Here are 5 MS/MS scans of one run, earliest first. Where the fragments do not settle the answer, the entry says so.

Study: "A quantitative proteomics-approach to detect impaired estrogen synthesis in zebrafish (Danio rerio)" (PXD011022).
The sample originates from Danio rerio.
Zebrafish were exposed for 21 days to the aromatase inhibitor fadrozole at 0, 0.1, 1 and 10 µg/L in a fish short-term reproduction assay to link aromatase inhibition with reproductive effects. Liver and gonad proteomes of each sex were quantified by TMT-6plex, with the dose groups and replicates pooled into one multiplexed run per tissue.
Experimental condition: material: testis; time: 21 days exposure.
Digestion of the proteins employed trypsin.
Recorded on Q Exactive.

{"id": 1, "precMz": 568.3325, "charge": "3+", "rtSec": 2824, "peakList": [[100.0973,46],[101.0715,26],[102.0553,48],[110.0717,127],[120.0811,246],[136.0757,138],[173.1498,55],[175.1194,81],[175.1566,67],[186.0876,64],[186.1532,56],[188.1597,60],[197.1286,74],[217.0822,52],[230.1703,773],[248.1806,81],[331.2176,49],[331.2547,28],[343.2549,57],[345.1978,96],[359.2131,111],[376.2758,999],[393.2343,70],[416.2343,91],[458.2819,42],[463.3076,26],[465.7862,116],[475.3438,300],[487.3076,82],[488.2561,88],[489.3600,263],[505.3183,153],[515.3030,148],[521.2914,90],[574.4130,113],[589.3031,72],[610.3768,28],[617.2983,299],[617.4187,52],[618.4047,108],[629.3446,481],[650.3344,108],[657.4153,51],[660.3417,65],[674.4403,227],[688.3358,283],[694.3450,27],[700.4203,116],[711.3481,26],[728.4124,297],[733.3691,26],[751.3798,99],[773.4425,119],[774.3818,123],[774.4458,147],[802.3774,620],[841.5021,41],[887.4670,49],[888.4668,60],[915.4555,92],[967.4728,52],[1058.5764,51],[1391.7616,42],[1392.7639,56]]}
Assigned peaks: 376.2758 = y1, 230.1703 = cleaved tag, 802.3774 = b5, 617.2983 = b3, 688.3358 = b4, 489.3600 = y2, 674.4403 = y4, 774.3818 = a5, 359.2131 = b1, 915.4555 = b6, 488.2561 = b2, 589.3031 = a3, 660.3417 = a4, 888.4668 = a6 isotope, 617.4187 = y3, 657.4153 = y4-NH3, 887.4670 = a6, 331.2176 = a1, 102.0553 = imm(E), 101.0715 = imm(Q)
ID: (tmt)-EEEANLLGQIK(tmt) via the M+1 peak, probability 99%

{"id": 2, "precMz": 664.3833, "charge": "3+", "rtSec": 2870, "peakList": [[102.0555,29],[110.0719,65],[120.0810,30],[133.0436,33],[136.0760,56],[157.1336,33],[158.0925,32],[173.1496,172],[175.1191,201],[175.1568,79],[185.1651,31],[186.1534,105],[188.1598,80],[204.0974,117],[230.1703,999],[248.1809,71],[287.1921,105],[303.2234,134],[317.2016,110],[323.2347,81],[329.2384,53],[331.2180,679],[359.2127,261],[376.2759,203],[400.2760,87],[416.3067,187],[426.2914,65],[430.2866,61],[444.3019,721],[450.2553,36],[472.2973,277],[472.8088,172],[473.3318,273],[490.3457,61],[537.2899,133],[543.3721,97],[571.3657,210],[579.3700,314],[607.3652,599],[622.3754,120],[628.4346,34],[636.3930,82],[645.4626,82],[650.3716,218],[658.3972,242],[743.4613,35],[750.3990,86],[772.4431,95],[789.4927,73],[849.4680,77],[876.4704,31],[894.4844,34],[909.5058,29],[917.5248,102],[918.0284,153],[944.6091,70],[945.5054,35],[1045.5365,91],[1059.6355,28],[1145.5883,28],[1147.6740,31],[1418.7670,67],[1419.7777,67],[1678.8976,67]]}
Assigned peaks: 230.1703 = cleaved tag, 444.3019 = a2, 331.2180 = a1, 472.2973 = b2, 359.2127 = b1, 658.3972 = b4, 571.3657 = b3, 175.1191 = y1, 472.8088 = y6++, 543.3721 = a3, 772.4431 = b5, 1045.5365 = b8, 645.4626 = y3, 323.2347 = y3++, 944.6091 = y6, 743.4613 = y4-NH3, 628.4346 = y3-NH3, 158.0925 = y1-NH3, 102.0555 = imm(E), 1059.6355 = y7
ID: (tmt)-ELVSNASDALDK(tmt)IR via the M+2 peak, probability 99%

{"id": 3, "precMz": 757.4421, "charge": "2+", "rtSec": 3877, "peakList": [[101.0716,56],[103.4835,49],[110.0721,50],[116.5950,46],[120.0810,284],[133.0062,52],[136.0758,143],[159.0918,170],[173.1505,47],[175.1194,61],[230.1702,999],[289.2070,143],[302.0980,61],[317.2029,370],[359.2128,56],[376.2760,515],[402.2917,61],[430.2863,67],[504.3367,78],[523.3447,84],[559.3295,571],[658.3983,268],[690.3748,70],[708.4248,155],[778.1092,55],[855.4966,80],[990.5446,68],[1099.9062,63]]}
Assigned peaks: 230.1702 = cleaved tag, 559.3295 = b3, 376.2760 = y1, 317.2029 = b1, 120.0810 = imm(F), 658.3983 = b4, 708.4248 = y4, 289.2070 = a1, 523.3447 = y2, 855.4966 = y5, 990.5446 = b7, 430.2863 = b2, 402.2917 = a2, 101.0716 = imm(Q)
ID: (tmt)-SIEVFGQFK(tmt) via the M+1 peak, probability 99%

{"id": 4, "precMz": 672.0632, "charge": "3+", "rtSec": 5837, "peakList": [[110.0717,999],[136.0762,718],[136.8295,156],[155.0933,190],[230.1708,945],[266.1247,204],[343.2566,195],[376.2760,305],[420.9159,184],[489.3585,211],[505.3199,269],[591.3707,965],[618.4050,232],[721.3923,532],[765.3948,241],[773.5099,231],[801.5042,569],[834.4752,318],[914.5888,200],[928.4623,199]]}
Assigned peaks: 110.0717 = imm(H), 591.3707 = b3, 230.1708 = cleaved tag, 801.5042 = b5, 721.3923 = y4, 834.4752 = y5, 376.2760 = y1, 505.3199 = y2, 773.5099 = a5, 266.1247 = HQ internal, 914.5888 = b6, 343.2566 = b1
ID: (tmt)-IFTPLLHQIESEK(tmt) via the M+1 peak, probability 99%

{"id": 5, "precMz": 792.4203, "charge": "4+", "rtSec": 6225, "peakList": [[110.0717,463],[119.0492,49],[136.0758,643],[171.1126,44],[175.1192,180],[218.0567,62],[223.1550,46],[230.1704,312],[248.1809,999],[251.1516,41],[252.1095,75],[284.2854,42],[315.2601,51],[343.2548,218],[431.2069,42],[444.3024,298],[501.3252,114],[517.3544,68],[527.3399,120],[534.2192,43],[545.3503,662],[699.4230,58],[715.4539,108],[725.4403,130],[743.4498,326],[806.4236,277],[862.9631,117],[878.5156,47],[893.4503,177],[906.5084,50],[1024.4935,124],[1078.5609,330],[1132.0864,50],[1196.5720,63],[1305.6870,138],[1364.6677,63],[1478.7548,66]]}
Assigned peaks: 545.3503 = b3, 136.0758 = imm(Y), 110.0717 = imm(H), 1078.5609 = b8, 743.4498 = b5, 230.1704 = cleaved tag, 444.3024 = b2, 806.4236 = y15++, 343.2548 = b1, 1305.6870 = b10, 725.4403 = b5-H2O, 527.3399 = b3-H2O, 862.9631 = y16++, 715.4539 = a5, 252.1095 = NH internal, 517.3544 = a3, 315.2601 = a1, 906.5084 = b6, 878.5156 = a6, 223.1550 = HL-CO internal, 534.2192 = PTYGD internal, 251.1516 = HL internal
ID: (tmt)-LTTPTYGDLNHLVSLTM(ox)SGVTTSLRFP, probability 60% or (tmt)-LTTPTYGDLNHLVSLTMSGVTTSLRFP(ox), probability 25%
These differ only in where the modification sits.